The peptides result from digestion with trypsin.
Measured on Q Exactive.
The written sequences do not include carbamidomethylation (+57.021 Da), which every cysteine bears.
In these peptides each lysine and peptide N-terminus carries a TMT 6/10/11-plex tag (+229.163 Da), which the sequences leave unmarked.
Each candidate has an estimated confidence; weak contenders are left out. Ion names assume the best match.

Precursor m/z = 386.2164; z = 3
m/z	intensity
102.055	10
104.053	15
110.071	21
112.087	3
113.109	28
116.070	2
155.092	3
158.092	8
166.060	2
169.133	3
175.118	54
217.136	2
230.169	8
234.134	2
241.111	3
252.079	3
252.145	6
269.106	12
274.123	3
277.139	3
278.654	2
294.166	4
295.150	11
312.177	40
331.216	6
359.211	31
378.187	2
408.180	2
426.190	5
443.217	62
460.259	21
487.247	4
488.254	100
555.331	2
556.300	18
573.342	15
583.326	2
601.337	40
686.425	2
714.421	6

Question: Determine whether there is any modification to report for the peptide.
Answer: No, none to report.

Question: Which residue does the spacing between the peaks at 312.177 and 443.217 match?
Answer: Gap 131.040: methionine (M), residue mass 131.040.

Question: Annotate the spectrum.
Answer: [(175.12, "y1 +R"), (312.18, "y2 +H"), (443.22, "y3 +M"), (556.30, "y4 +L"), (278.65, "y4 2+"), (359.21, "b1 +E"), (488.25, "b2 +E"), (601.34, "b3 +L"), (714.42, "b4 +L"), (158.09, "y1-NH3"), (294.17, "y2-H2O"), (295.15, "y2-NH3"), (426.19, "y3-NH3"), (583.33, "b3-H2O"), (331.22, "a1"), (460.26, "a2"), (573.34, "a3"), (686.43, "a4"), (241.11, "MH-CO internal"), (269.11, "MH internal"), (102.06, "immonium E"), (104.05, "immonium M"), (110.07, "immonium H"), (112.09, "immonium R-NH3"), (230.17, "cleaved tag")]

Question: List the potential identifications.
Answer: EELLMHR (0.99)

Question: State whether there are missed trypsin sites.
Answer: Zero.